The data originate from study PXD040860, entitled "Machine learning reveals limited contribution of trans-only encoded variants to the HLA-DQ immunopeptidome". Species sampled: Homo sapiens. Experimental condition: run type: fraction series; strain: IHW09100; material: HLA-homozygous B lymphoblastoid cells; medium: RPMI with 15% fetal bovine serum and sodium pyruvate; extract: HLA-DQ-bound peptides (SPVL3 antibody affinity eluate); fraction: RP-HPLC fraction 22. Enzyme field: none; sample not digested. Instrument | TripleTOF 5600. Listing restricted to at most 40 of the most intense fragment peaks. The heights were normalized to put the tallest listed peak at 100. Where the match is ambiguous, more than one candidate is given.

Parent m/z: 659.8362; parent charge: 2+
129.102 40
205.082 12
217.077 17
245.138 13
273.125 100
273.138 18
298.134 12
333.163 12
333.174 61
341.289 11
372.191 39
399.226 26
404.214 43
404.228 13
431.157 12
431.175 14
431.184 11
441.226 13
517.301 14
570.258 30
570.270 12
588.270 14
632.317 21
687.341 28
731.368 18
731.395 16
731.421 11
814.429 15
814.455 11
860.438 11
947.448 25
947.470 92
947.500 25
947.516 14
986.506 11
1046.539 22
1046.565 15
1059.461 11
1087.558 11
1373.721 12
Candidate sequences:
1. (ac)-MVVSEVDIAKAD (firm, 99%)
Chemical formula: C56H95N13O21S | Monoisotopic mass: 1317.6486 Da | Error: +7.0 ppm | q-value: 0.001 | Order taken from the database: M1-V2, A11-D12
Peak identities: 205.082 is y2+; 273.125 is b2+; 333.174 is y3+; 372.191 is b3+; 399.226 is internal VDIA; 404.214 is y4+; 431.175 is internal SEVD; 517.301 is y5+; 570.258 is b5-H2O+; 588.270 is b5+; 632.317 is y6+; 687.341 is b6+; 731.395 is y7+; 860.438 is y8+; 947.470 is y9+; 1046.539 is y10+